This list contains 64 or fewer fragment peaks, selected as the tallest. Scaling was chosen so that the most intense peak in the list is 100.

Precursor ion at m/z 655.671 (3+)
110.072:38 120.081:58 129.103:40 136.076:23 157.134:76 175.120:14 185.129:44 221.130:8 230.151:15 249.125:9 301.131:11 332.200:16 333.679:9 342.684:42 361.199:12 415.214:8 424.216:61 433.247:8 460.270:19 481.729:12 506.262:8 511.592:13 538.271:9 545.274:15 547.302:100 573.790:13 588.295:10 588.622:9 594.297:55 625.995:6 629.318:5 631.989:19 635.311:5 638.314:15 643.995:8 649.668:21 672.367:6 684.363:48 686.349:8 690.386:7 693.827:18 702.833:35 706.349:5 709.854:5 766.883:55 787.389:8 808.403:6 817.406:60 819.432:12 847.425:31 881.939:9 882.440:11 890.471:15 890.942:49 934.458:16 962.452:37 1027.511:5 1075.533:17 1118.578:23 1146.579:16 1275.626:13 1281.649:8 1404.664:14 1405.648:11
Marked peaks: y1 +R (175.12), y2 +W (361.20), y3 +V (460.27), y4 +S (547.30), y5 +H (684.36), y5²⁺ (342.68), y6 +Y (847.43), y6²⁺ (424.22), y7 +N(deam) (962.45), y7²⁺ (481.73), y8 +L (1075.53), y8²⁺ (538.27), y9 +A (1146.58), y9²⁺ (573.79), y10 +E (1275.63), y10²⁺ (638.31), y11 +E (1404.66), y11²⁺ (702.83), y12²⁺ +K (766.88), y13²⁺ +T (817.41), y13³⁺ (545.27), y14²⁺ +F (890.94), y14³⁺ (594.30), y15³⁺ +L (631.99), b2 +AL (185.13), b3 +F (332.20), b4 +T (433.25), b6 +KE (690.39), b7 +E (819.43), b8 +A (890.47), b10 +LN(deam) (1118.58), b11 +Y (1281.65), b12²⁺ +H (709.85), y5-H2O²⁺ (333.68), y6-H2O²⁺ (415.21), y11-H2O²⁺ (693.83), y13-H2O²⁺ (808.40), y14-H2O²⁺ (881.94), a2 (157.13), precursor-H2O³⁺ (649.67), FT-CO internal (221.13), TK internal (230.15), FT internal (249.13), YH internal (301.13), FTKE internal (506.26), imm H (110.07), imm F (120.08), imm Y (136.08), y14-H2O²⁺ M+1 (882.44)
Ranked matches: {"ALFTKEEALN(deam)YHSVWR": 0.99}
Theoretical neutral mass: 1963.9792 Da
Intensity explained: 89%
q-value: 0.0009
Precursor neutral mass: 1963.991 Da
Order taken from the database: none

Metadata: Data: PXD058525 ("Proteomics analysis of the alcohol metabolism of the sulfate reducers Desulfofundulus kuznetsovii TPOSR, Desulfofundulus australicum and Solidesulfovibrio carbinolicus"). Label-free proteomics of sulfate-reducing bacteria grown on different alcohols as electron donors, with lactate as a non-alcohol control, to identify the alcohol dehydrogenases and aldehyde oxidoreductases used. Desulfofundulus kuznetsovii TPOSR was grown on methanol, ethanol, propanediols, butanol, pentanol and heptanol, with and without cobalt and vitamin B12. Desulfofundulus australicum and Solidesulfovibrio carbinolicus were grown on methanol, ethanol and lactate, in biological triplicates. Sample details: material: cells; genotype: wild type; treatment: electron donor: methanol; dose: 20 mM; medium: sulfate basal medium with cobalt and vitamin B12; time: mid-exponential phase. Digestion enzyme: trypsin. Measured on Orbitrap Exploris 480 (HCD).